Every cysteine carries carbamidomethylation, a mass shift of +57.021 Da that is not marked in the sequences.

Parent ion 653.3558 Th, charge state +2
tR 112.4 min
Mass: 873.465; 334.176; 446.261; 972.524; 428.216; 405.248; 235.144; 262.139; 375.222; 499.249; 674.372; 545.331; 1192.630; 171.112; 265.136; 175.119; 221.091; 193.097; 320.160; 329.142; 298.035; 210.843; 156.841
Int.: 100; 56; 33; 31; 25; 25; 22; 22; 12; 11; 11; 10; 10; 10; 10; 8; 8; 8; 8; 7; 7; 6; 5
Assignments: 262.139 y2, 375.222 y3, 446.261 y4, 545.331 y5, 674.372 y6, 873.465 y8, 972.524 y9, 1192.630 y11, 171.112 b2, 334.176 b3, 193.097 int. GY-CO, 221.091 int. GY, 320.160 int. GYV, 329.142 int. AQE, 428.216 int. VAQE
Candidates:
- LGYVAQEVALDK - 99%
PTMs: none
Precursor error: -0.4 ppm
Intensity explained: 79%
Bond coverage: 9 of 11
Observed mass: 1304.697 Da

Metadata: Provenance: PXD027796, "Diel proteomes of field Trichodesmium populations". Hand-picked colonies rinsed in filtered seawater, collected on 0.2 µm filters and flash frozen; SDS protein extraction, tube-gel trypsin digestion; 4 h C18 nanoLC gradient on a Q Exactive HF, MS1 m/z 380-1280, data-dependent acquisition. Conditions of this sample: organism: Trichodesmium; material: colonies of mixed morphology; setting: open ocean surface, subtropical Atlantic; extract: SDS protein extract, tryptic digest. Protein digestion was performed with trypsin. Which instrument? Q Exactive HF.